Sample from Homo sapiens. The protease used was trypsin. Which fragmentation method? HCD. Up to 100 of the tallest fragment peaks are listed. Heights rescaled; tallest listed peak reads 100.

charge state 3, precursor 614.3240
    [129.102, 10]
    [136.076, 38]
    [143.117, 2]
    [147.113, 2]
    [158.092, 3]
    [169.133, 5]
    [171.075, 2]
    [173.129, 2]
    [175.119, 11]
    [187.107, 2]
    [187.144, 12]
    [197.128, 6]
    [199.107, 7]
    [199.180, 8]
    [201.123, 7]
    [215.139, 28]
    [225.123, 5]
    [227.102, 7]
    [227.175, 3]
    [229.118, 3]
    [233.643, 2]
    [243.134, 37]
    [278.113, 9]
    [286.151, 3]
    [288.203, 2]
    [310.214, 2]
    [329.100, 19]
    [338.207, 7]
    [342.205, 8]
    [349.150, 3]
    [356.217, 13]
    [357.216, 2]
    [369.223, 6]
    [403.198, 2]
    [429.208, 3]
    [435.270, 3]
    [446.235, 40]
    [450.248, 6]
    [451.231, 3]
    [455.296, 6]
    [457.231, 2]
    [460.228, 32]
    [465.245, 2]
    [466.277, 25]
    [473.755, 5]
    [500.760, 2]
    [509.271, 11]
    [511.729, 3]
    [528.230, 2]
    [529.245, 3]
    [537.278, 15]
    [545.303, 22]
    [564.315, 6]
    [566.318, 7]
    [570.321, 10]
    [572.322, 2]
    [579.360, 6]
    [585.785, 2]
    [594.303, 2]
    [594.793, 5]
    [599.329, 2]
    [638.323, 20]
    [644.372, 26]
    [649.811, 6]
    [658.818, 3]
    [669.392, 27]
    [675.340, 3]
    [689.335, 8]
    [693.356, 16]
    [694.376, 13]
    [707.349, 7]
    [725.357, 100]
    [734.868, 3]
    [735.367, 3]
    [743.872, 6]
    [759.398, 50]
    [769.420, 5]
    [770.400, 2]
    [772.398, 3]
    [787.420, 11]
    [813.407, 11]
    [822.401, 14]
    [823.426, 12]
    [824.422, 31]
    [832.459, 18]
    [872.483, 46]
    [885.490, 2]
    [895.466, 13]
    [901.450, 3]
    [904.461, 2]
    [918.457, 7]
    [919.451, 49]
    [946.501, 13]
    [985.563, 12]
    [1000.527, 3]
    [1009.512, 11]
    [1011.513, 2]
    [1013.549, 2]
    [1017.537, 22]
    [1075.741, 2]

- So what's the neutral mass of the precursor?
  By the relation M = (m/z − 1.00728) × 3, M is 1839.950 Da.

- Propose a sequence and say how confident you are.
  KAAALDVYNAVSTSFQR - near certain, 99%

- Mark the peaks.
  immonium Y = 136.076; y1-NH3 = 158.092; y1 = 175.119; y2-NH3 = 286.151; internal YNA = 349.150; y3 = 450.248; b5 = 455.296; b9-NH3^2+ = 465.245; b9^2+ = 473.755; b10-NH3^2+ = 500.760; b10^2+ = 509.271; y4 = 537.278; b6 = 570.321; y5 = 638.323; b7 = 669.392; y6-H2O = 707.349; y6 = 725.357; y7 = 824.422; b8 = 832.459; y8 = 895.466; b9 = 946.501; b10-NH3 = 1000.527; y9 = 1009.512; b10 = 1017.537

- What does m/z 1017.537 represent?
  The ion b10 accounts for m/z 1017.537: the first 10 residues (KAAALDVYNA), charge 1+.

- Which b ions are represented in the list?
  b5, b6, b7, b8, b9 and b10.

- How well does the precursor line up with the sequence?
  Referenced to the computed m/z of 614.3232, the error is +1.2 ppm.

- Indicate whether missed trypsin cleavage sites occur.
  After K1; 1 in total.